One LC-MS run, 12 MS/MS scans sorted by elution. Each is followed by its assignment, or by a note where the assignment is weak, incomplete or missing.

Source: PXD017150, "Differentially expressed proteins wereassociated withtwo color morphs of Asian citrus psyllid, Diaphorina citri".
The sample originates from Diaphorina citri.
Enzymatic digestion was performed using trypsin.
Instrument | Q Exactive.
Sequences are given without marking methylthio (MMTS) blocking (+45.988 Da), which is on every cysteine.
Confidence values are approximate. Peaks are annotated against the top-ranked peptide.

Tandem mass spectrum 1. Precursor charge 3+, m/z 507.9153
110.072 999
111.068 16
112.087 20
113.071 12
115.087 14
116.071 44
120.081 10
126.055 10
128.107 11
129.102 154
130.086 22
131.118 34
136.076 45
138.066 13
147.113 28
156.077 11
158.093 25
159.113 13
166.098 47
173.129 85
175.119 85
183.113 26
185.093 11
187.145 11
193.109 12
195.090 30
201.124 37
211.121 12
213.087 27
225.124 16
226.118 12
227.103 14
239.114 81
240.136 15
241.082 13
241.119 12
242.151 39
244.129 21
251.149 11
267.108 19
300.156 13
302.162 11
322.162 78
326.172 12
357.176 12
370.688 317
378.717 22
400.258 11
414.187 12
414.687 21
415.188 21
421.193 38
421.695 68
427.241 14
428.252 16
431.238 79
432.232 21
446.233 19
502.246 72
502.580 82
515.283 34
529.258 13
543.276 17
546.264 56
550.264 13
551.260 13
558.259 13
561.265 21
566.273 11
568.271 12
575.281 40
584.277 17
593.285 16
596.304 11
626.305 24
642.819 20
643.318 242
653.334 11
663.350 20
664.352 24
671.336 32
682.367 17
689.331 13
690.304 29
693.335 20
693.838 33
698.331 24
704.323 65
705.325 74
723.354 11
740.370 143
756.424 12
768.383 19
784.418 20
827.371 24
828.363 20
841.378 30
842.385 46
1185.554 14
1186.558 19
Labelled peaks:
- 175.119: y1+
- 446.233: y3+
- 575.281: y4+
- 704.323: y5+
- 841.378: y6+
- 421.193: y6++
- 239.114: b2+
- 568.271: b5+
- 158.093: y1-NH3+
- 558.259: y4-NH3+
- 550.264: b5-H2O+
- 663.350: b6-H2O+
- 1186.558: b10-H2O+
- 211.121: a2+
- 502.246: precursor-NH3+++
- 110.072: Imm-H
- 112.087: Imm-R-NH3
- 502.580: precursor-NH3+++ M+1
Shortlist:
1. HTVETLHEEQE(me)R | 0.50
2. HTVETLHEE(me)QER | 0.15
3. HTVETLHE(me)EQER | 0.10
These differ only in where the modification sits.

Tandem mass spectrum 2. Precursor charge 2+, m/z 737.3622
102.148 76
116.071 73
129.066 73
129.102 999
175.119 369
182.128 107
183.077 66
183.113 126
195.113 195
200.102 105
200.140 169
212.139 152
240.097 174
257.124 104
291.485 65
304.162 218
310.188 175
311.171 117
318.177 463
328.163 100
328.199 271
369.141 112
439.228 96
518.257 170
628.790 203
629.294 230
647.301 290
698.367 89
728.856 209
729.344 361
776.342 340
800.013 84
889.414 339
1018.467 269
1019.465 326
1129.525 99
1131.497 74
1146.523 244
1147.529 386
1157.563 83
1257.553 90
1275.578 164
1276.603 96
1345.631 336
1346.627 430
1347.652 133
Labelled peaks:
- 175.119: y1+
- 304.162: y2+
- 518.257: y4+
- 647.301: y5+
- 776.342: y6+
- 889.414: y7+
- 1018.467: y8+
- 1146.523: y9+
- 1345.631: y11+
- 200.140: b2+
- 328.199: b3+
- 629.294: y5-H2O+
- 1257.553: y10-NH3+
- 628.790: y10-H2O++
- 182.128: b2-H2O+
- 183.113: b2-NH3+
- 310.188: b3-H2O+
- 311.171: b3-NH3+
- 439.228: b4-NH3+
- 728.856: precursor-NH3++
- 200.102: int(AQ)
- 257.124: int(QQ)
- 328.163: int(AQQ)
- 1019.465: y8+ M+1
- 1346.627: y11+ M+1
Shortlist:
1. KAQQELEEAE(me)ER | 0.45
2. KAQQELEEAEE(me)R | 0.45
These differ only in where the modification sits.
Protein's organism: Diaphorina citri

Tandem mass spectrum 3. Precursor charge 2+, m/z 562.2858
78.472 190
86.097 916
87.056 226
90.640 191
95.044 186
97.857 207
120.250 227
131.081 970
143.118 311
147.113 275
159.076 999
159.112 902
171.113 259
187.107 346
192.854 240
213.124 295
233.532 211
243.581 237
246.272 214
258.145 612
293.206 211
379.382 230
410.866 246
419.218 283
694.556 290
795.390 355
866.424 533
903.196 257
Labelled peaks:
- 147.113: y1+
- 419.218: y3+
- 795.390: y6+
- 866.424: y7+
- 159.076: b2+
- 258.145: b3+
- 131.081: a2+
Shortlist:
1. SAVATQFE(me)EK | 0.45
2. SAVATQFEE(me)K | 0.45
These differ only in where the modification sits.
Protein's organism: Diaphorina citri

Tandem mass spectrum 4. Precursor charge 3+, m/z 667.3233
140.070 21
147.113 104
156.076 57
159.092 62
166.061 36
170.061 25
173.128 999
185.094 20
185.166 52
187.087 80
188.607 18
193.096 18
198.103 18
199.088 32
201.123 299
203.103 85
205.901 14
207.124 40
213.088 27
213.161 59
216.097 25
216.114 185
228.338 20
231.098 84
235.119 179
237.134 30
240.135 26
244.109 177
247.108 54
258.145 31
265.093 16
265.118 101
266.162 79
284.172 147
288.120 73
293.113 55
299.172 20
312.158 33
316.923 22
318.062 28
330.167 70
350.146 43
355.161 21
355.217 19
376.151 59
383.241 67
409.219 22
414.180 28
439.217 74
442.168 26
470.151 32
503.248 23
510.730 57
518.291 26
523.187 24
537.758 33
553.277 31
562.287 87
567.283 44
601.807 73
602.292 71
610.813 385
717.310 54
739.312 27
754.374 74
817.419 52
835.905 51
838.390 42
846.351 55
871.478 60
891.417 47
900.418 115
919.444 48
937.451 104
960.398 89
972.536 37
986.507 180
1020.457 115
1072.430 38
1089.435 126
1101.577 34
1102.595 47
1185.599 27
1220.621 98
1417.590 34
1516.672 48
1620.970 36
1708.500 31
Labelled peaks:
- 147.113: y1+
- 284.172: y2+
- 383.241: y3+
- 871.478: y8+
- 986.507: y9+
- 562.287: y10++
- 1220.621: y11+
- 610.813: y11++
- 754.374: y14++
- 835.905: y15++
- 900.418: y16++
- 201.123: b2+
- 330.167: b3+
- 266.162: y2-H2O+
- 891.417: y16-H2O++
- 312.158: b3-H2O+
- 173.128: a2+
- 185.094: int(DP-CO)
- 207.124: int(PH-CO)
- 213.088: int(DP)
- 235.119: int(PH)
- 237.134: int(VH)
- 247.108: int(YT-H2O)
- 265.118: int(YT)
- 288.120: int(TAD)
- 293.113: int(EY)
- 350.146: int(DPH)
Shortlist:
1. TVEYTADPHN(deam)GFNAVVHK | 0.98
Matched intensity: 55%
Bonds covered: 10 of 17
Protein's organism: Diaphorina citri

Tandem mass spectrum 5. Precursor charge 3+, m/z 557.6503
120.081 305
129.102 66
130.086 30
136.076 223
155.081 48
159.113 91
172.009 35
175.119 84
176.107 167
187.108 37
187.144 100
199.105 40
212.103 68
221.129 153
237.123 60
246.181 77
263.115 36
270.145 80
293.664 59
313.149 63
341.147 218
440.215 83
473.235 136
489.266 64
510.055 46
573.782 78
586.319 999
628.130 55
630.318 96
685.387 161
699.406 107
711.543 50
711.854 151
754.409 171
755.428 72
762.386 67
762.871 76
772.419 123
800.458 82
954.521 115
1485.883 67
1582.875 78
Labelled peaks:
- 246.181: y2+
- 489.266: y5+
- 699.406: y7+
- 800.458: y8+
- 473.235: b5+
- 237.123: b5++
- 586.319: b6+
- 293.664: b6++
- 685.387: b7+
- 772.419: b8+
- 129.102: y1-H2O+
- 130.086: y1-NH3+
- 270.145: b3-NH3+
- 754.409: b8-H2O+
- 954.521: b10-H2O+
- 155.081: int(PG)
- 159.113: int(VS-CO)
- 187.108: int(VS)
- 212.103: int(PGG)
- 341.147: int(PGGE)
- 440.215: int(PGGEV)
Shortlist:
1. GTKGD(me)IVSVTLPGGEVK | 0.70
2. GTK(me)GDIVSVTLPGGEVK | 0.15
These differ only in where the modification sits.
Protein's organism: Diaphorina citri

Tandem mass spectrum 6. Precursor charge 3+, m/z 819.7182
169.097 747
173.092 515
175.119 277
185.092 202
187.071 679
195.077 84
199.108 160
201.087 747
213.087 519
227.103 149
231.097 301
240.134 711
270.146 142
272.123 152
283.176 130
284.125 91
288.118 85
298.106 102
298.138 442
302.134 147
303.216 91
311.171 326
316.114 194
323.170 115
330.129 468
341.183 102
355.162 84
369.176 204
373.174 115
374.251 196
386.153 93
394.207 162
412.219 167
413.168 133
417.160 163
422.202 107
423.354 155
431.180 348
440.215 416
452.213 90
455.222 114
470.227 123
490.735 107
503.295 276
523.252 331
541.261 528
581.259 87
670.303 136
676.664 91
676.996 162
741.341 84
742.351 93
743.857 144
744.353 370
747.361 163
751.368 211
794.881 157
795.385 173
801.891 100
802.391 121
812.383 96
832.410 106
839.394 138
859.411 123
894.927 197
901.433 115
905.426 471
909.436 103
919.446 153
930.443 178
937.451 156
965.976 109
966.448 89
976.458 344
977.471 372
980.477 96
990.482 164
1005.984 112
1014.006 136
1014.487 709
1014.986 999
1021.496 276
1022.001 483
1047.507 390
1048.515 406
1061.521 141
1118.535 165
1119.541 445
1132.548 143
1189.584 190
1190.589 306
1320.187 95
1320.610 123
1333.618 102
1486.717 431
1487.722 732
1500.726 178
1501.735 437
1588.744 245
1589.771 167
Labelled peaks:
- 175.119: y1+
- 303.216: y2+
- 374.251: y3+
- 503.295: y4+
- 747.361: y6+
- 905.426: y8+
- 976.458: y9+
- 1047.507: y10+
- 1118.535: y11+
- 1189.584: y12+
- 1486.717: y15+
- 743.857: y15++
- 1014.006: y21++
- 201.087: b2+
- 330.129: b3+
- 431.180: b4+
- 670.303: b7+
- 741.341: b8+
- 413.168: b4-H2O+
- 581.259: b6-H2O+
- 173.092: a2+
- 302.134: a3+
- 240.134: int(PAA)
- 270.146: int(TPA)
- 272.123: int(AAE)
- 288.118: int(SAE)
- 298.106: int(AED-H2O)
- 298.138: int(PAE)
- 311.171: int(PAAA)
- 316.114: int(AED)
- 341.183: int(TPAA)
- 369.176: int(PAEA)
- 373.174: int(AAET)
- 440.215: int(PAAAE)
- 541.261: int(PAAAET)
- 1048.515: y10+ M+1
- 1487.722: y15+ M+1
Shortlist:
1. GE(me)ETPAAAETPAEAAAASAEDEAKR | 0.40
2. GEE(me)TPAAAETPAEAAAASAEDEAKR | 0.40
These differ only in where the modification sits.

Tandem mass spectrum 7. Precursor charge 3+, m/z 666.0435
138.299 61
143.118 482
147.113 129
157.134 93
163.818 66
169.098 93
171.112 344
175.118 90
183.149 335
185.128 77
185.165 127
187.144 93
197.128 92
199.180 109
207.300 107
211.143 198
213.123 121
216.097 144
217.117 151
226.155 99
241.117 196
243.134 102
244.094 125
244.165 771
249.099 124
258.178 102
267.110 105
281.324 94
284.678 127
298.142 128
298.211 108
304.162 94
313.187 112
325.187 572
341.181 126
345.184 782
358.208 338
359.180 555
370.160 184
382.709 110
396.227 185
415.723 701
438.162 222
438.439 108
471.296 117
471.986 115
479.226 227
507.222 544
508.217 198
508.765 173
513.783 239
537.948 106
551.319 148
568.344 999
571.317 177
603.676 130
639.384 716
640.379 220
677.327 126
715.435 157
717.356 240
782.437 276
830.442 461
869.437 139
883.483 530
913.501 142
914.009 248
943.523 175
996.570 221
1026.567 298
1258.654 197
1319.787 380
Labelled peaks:
- 147.113: y1+
- 244.165: y2+
- 358.208: y3+
- 471.296: y4+
- 568.344: y5+
- 284.678: y5++
- 639.384: y6+
- 782.437: y7+
- 883.483: y8+
- 996.570: y9+
- 1319.787: y12+
- 913.501: y16++
- 171.112: b2+
- 677.327: b6+
- 226.155: y2-H2O+
- 341.181: y3-NH3+
- 551.319: y5-NH3+
- 869.437: b8-H2O+
- 143.118: a2+
- 325.187: int(PLN)
- 370.160: int(PE(me)E)
- 396.227: int(APLN)
- 507.222: int(PE(me)EH)
- 717.356: int(PE(me)EHPI)
- 914.009: y16++ M+1
Shortlist:
1. VAPE(me)EHPILLTE(me)APLNPK | 0.45
2. VAPEE(me)HPILLTE(me)APLNPK | 0.45
These differ only in where the modification sits.
Protein's organism: Diaphorina citri

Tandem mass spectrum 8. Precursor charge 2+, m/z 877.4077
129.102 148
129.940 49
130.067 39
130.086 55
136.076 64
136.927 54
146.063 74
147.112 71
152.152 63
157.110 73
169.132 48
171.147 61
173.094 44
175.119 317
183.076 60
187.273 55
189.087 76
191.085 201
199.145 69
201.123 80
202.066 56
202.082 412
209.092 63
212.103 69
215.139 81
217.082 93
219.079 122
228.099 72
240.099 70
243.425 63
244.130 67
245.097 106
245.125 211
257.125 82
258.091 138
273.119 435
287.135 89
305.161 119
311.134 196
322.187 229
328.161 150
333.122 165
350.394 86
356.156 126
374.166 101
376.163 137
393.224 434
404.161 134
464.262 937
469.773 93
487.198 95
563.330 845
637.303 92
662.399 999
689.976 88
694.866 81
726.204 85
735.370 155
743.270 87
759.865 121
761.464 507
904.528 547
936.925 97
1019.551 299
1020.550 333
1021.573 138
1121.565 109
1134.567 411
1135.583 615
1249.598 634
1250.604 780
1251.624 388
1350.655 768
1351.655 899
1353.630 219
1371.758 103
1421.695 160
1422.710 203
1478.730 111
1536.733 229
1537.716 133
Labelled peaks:
- 175.119: y1+
- 322.187: y2+
- 393.224: y3+
- 464.262: y4+
- 563.330: y5+
- 662.399: y6+
- 761.464: y7+
- 904.528: y8+
- 1019.551: y9+
- 1134.567: y10+
- 1249.598: y11+
- 1350.655: y12+
- 1421.695: y13+
- 219.079: b2+
- 333.122: b4+
- 404.161: b5+
- 157.110: y1-H2O+
- 305.161: y2-NH3+
- 759.865: y15-NH3++
- 258.091: b3-H2O+
- 487.198: b6-H2O+
- 191.085: a2+
- 376.163: a5+
- 171.147: int(VV-CO)
- 173.094: int(AT)
- 189.087: int(TD-CO)
- 199.145: int(VV)
- 202.082: int(SGG)
- 217.082: int(TD)
- 273.119: int(SGGA)
- 287.135: int(GGAT)
- 1020.550: y9+ M+1
- 1250.604: y11+ M+1
- 1351.655: y12+ M+1
- 1422.710: y13+ M+1
Shortlist:
1. MSGGATDDDE(me)VVVAAFR | 0.90
Matched intensity: 69%
Bonds covered: 14 of 16
Protein's organism: Diaphorina citri

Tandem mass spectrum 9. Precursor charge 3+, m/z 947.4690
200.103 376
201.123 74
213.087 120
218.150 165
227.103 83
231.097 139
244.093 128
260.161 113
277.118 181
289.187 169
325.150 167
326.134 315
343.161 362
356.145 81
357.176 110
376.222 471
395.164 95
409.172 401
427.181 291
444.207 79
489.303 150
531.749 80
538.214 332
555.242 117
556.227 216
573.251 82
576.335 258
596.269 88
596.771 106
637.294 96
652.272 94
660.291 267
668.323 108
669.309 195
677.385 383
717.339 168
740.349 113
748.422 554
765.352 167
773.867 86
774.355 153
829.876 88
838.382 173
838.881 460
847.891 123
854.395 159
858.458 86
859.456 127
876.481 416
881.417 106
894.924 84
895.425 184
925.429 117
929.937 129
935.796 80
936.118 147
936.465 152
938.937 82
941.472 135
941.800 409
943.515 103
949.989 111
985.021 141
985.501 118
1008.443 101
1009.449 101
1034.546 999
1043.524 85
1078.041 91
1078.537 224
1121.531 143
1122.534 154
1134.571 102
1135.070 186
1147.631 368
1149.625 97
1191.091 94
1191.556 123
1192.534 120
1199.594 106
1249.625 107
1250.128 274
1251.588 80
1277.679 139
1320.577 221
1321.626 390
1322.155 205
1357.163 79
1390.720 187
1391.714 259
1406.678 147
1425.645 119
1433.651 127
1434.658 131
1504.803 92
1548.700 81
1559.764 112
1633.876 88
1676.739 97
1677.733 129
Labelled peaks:
- 218.150: y2+
- 289.187: y3+
- 376.222: y4+
- 489.303: y5+
- 576.335: y6+
- 677.385: y7+
- 748.422: y8+
- 876.481: y9+
- 1034.546: y11+
- 1147.631: y12+
- 1390.720: y14+
- 1078.041: y21++
- 1134.571: y22++
- 1249.625: y24++
- 200.103: b2+
- 343.161: b3+
- 444.207: b4+
- 573.251: b5+
- 669.309: b12++
- 201.123: y2-NH3+
- 858.458: y9-H2O+
- 859.456: y9-NH3+
- 325.150: b3-H2O+
- 326.134: b3-NH3+
- 427.181: b4-NH3+
- 555.242: b5-H2O+
- 556.227: b5-NH3+
- 668.323: b6-H2O+
- 740.349: b7-NH3+
- 854.395: b8-H2O+
- 925.429: b9-H2O+
- 531.749: b10-H2O++
- 596.269: b11-H2O++
- 1320.577: b12-NH3+
- 660.291: b12-H2O++
- 1433.651: b13-NH3+
- 717.339: b13-NH3++
- 773.867: b14-H2O++
- 774.355: b14-NH3++
- 1676.739: b15-NH3+
- 838.382: b15-H2O++
- 838.881: b15-NH3++
- 894.924: b16-H2O++
- 895.425: b16-NH3++
- 938.937: b17-NH3++
- 941.472: precursor-H2O+++
- 941.800: precursor-NH3+++
- 213.087: int(TE-H2O)
- 231.097: int(TE)
- 244.093: int(NE)
- 357.176: int(LNE)
- 395.164: int(HEQ)
- 596.771: b11-H2O++ M+1
- 1078.537: y21++ M+1
- 1135.070: y22++ M+1
- 1250.128: y24++ M+1
- 1391.714: y14+ M+1
- 1434.658: b13-NH3+ M+1
- 1677.733: b15-NH3+ M+1
Shortlist:
1. QAE(me)TELADAHEQLNELSAQATSISAAK | 0.90
Matched intensity: 69%
Bonds covered: 17 of 26
Protein's organism: Diaphorina citri

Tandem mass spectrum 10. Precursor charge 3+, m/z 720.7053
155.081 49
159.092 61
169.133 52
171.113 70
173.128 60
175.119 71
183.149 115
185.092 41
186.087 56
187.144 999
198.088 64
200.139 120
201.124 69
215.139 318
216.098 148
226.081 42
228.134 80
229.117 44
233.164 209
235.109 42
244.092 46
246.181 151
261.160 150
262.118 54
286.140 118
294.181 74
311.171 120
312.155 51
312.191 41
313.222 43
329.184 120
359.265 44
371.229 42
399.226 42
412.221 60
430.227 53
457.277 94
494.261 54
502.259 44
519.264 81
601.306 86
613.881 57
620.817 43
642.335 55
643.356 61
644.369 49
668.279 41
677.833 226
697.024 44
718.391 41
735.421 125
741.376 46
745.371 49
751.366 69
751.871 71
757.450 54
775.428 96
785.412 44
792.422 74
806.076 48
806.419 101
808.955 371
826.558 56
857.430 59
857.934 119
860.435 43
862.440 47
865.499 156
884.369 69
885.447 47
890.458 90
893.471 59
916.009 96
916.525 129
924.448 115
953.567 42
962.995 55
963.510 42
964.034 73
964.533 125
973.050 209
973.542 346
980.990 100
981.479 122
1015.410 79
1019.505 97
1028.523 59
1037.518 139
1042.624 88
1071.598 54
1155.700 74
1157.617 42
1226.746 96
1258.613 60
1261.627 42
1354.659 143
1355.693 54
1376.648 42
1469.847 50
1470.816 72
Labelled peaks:
- 775.428: y6+
- 890.458: y7+
- 1019.505: y8+
- 1261.627: y10+
- 1376.648: y11+
- 745.371: y12++
- 924.448: y15++
- 980.990: y16++
- 697.024: y17+++
- 200.139: b2+
- 313.222: b3+
- 1028.523: b9+
- 857.934: b15++
Shortlist:
1. AKLEQTLDELEDSLERE(me)K | 0.15
2. AKLEQTLDELEDSLE(me)REK | 0.15
3. AKLEQTLDELEDSLER(me)EK | 0.05
These differ only in where the modification sits.

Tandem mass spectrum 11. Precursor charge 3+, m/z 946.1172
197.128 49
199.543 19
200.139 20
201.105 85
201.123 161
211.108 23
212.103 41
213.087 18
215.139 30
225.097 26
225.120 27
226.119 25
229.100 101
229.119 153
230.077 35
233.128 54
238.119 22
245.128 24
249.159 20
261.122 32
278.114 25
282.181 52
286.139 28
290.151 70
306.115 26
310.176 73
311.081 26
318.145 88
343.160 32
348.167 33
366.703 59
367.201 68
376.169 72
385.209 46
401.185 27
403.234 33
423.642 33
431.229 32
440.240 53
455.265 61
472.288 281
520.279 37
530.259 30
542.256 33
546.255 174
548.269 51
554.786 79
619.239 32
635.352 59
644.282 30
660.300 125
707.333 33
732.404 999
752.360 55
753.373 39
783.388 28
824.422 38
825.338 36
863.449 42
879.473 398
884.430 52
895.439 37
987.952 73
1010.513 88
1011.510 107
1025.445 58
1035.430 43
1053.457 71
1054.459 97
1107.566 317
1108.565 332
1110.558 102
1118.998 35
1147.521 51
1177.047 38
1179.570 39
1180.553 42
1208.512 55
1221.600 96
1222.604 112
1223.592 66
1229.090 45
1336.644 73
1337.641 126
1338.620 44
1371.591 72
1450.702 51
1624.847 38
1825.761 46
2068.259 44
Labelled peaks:
- 472.288: y4+
- 635.352: y5+
- 732.404: y6+
- 366.703: y6++
- 879.473: y7+
- 440.240: y7++
- 1010.513: y8+
- 1107.566: y9+
- 1221.600: y10+
- 1336.644: y11+
- 229.119: b2+
- 385.209: b4+
- 548.269: b5+
- 752.360: b7+
- 455.265: y4-NH3+
- 211.108: b2-H2O+
- 310.176: b3-H2O+
- 367.201: b4-H2O+
- 530.259: b5-H2O+
- 201.123: a2+
- 520.279: a5+
- 201.105: int(PM-CO)
- 212.103: int(NP)
- 229.100: int(PM)
- 230.077: int(DN)
- 233.128: int(PY-CO)
- 245.128: int(FP)
- 261.122: int(PY)
- 278.114: int(GYG)
- 343.160: int(IDN)
- 376.169: int(PMF)
- 1011.510: y8+ M+1
- 1108.565: y9+ M+1
- 1222.604: y10+ M+1
- 1337.641: y11+ M+1
Shortlist:
1. EVVGYGFNGEP(ox)GYIDNPMFPYPSIR at M+2 | 0.90
Matched intensity: 63%
Bonds covered: 12 of 24

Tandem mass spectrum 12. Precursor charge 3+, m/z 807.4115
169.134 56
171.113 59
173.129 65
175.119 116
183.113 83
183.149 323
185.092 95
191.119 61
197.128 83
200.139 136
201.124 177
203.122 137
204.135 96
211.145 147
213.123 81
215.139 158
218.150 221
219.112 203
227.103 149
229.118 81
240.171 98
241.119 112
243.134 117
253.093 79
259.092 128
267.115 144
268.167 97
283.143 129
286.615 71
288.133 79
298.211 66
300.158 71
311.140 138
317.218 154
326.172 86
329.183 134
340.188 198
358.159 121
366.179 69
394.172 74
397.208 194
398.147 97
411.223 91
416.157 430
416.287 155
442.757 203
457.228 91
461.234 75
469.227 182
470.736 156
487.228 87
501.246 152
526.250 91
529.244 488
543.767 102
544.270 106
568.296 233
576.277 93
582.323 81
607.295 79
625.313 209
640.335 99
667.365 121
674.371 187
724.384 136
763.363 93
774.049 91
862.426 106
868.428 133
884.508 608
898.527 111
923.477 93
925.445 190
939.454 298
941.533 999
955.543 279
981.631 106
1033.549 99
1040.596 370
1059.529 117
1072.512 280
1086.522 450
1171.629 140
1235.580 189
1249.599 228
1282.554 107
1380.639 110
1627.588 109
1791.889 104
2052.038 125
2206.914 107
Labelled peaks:
- 218.150: y2+
- 317.218: y3+
- 416.287: y4+
- 674.371: y6+
- 884.508: y8+
- 442.757: y8++
- 941.533: y9+
- 1040.596: y10+
- 1171.629: y11+
- 416.157: b3+
- 529.244: b4+
- 868.428: b7+
- 939.454: b8+
- 1086.522: b9+
- 543.767: b9++
- 1249.599: b10+
- 1380.639: b11+
- 200.139: y2-H2O+
- 201.124: y2-NH3+
- 398.147: b3-H2O+
- 461.234: b8-H2O++
- 501.246: a4+
- 268.167: int(GPI)
- 340.188: int(PE(me)V)
- 358.159: int(EEV)
- 366.179: int(DHL)
- 397.208: int(GPIE)
- 411.223: int(PE(me)VA)
- 457.228: int(EEVV)
- 469.227: int(PIEE)
- 568.296: int(PIEEV)
- 667.365: int(PIEEVV)
- 544.270: b9++ M+1
Shortlist:
1. YDHLPE(me)VAFYMVGPIEEVVAK | 0.85
Matched intensity: 52%
Bonds covered: 13 of 20
Protein's organism: Diaphorina citri